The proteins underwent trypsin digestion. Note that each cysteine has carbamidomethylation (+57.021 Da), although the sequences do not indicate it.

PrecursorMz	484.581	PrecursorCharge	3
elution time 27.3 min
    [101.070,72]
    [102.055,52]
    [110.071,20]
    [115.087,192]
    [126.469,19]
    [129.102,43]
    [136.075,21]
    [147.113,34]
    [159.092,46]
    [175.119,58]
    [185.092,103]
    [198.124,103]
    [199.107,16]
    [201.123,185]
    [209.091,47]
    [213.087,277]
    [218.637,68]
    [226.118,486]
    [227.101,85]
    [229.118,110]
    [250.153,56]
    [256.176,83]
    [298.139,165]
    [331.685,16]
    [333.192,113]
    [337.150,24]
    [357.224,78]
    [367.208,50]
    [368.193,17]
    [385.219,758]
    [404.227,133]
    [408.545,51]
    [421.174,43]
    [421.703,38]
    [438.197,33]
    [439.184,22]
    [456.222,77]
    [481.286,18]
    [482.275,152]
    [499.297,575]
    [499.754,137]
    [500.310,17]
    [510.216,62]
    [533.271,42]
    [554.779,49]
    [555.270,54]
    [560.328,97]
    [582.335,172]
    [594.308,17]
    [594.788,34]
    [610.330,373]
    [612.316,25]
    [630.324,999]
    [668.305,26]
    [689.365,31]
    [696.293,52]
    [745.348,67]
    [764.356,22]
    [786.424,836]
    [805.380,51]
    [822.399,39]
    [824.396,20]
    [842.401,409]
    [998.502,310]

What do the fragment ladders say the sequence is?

Precursor m/z 484.581 at 3+ works out to 1450.721 Da neutral mass.

We read the y series from the C-terminus, starting from water plus a proton (19.018):
y1 147.113: +128.095 = K
y2 333.192: +186.079 = W
y3 404.227: +71.035 = A
y4 533.271: +129.044 = E
y5 630.324: +97.053 = P
y6 745.348: +115.024 = D
y7 842.401: +97.053 = P
Gap between the last y ion and the whole peptide (MH+): 609.33 = unidentified residues

For the b series, read from the N-terminus and start from a proton (1.007):
b2 256.176: +255.169 = maybe R + V; order not shown
b3 385.219: +129.043 = E
b4 482.275: +97.056 = P
b5 610.330: +128.055 = Q
b7 822.399: +212.069 = maybe D + P; order not shown

From these steps alone: {255.169}EPQPDPEAWK.

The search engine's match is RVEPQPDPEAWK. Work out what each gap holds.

RV weighs 255.170, for the gap of 255.169.
The peptide's calculated mass is 1450.720 Da.

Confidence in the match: 99%
Annotation: 630.324 = y5, 385.219 = b3, 226.118 = int(PQ), 842.401 = y7, 610.330 = b5, 213.087 = int(PD), 201.123 = int(VE-CO), 582.335 = a5, 298.139 = int(PEA), 482.275 = b4, 404.227 = y3, 333.192 = y2, 229.118 = int(VE), 185.092 = int(PD-CO), 198.124 = int(PQ-CO), 227.101 = int(EP), 256.176 = b2, 357.224 = a3, 101.070 = immonium Q, 745.348 = y6, 510.216 = int(PDPEA), 102.055 = immonium E, 696.293 = int(PDPEAW), 805.380 = b7-NH3, 367.208 = b3-H2O, 209.091 = int(EP-H2O), 159.092 = immonium W, 129.102 = y1-H2O, 533.271 = y4, 822.399 = b7, 421.703 = y7++, 147.113 = y1, 438.197 = int(PQPD), 689.365 = b6-H2O, 612.316 = y5-H2O, 439.184 = int(PDPE), 824.396 = y7-H2O, 368.193 = b3-NH3, 199.107 = int(EP-CO)